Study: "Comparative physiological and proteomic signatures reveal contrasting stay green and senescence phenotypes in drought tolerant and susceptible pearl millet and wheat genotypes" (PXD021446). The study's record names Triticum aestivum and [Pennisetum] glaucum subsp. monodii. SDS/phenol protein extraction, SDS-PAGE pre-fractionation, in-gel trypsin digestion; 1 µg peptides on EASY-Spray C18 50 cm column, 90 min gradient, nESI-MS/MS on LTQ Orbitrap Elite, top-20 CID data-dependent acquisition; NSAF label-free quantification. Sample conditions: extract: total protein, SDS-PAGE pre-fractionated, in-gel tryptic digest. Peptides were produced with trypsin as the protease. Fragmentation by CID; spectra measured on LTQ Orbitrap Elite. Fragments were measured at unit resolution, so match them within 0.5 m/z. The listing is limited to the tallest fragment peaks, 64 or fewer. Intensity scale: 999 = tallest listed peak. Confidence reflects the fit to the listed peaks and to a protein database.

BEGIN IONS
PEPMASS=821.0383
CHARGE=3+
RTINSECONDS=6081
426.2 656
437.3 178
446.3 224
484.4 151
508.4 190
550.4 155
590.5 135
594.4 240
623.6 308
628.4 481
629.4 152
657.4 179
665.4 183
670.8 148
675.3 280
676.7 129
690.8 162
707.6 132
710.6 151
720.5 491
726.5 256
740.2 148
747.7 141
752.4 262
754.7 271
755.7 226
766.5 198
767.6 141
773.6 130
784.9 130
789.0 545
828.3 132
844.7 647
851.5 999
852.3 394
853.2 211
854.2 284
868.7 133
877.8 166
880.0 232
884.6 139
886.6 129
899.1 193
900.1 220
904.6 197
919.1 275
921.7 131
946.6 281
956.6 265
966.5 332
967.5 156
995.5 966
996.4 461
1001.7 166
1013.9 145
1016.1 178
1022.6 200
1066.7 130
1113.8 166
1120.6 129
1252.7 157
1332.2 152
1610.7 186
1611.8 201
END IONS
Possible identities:
- YSTALEGYYEK(+43.01)FDPGFIDM(+15.99)R [0.35]
- anything else [0.65]
Fragment ions:
426.2: y7 2+
437.3: y3
508.4: a5
550.4: y4
665.4: b6
707.6: y11 2+
789.0: y12 2+
851.5: y7
852.3: y7 13C
899.1: y14 2+
956.6: b16 2+
966.5: y8
967.5: y8 13C
1113.8: y9
1610.7: b13
1611.8: b13 13C